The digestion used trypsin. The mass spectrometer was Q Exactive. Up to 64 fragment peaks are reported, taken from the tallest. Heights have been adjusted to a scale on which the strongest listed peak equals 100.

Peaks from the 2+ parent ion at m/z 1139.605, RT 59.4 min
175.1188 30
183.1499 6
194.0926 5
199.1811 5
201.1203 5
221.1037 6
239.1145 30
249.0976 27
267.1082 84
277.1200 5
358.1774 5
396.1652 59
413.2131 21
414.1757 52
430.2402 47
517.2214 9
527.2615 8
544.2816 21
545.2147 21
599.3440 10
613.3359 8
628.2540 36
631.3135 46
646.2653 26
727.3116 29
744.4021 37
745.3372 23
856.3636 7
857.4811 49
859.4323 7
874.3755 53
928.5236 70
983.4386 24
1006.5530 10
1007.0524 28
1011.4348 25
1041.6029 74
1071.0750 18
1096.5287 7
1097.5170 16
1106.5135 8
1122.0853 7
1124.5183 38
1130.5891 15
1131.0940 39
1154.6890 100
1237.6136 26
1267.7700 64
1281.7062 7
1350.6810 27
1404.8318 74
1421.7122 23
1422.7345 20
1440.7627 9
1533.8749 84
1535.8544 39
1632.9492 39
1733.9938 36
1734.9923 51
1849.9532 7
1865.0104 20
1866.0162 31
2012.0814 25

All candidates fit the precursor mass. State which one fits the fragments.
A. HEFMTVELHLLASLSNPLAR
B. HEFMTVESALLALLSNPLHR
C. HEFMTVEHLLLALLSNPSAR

C, sequence HEFMTVEHLLLALLSNPSAR. Tally of matched b and y ions: 23 for A, 15 for B and 29 for C.

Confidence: firm
Ions assigned:
175.12 y1
239.11 a2
249.10 b2-H2O
267.11 b2
277.12 internal EF
396.17 b3-H2O
413.21 y4-NH3
414.18 b3
430.24 y4
517.22 a4
527.26 y5-NH3
544.28 y5
545.21 b4
628.25 b5-H2O
631.31 y6
646.27 b5
727.31 b6-H2O
744.40 y7
745.34 b6
856.36 b7-H2O
857.48 y8
874.38 b7
928.52 y9
983.44 a8
1006.55 y18++
1011.43 b8
1041.60 y10
1071.08 y19++
1096.53 a9
1106.51 b9-H2O
1124.52 b9
1130.59 p-H2O++
1131.09 p-NH3++
1154.69 y11
1237.61 b10
1267.77 y12
1350.68 b11
1404.83 y13
1421.71 b12
1533.87 y14
1632.95 y15
1733.99 y16
1734.99 y16 isotope
1865.01 y17
1866.02 y17 isotope
2012.08 y18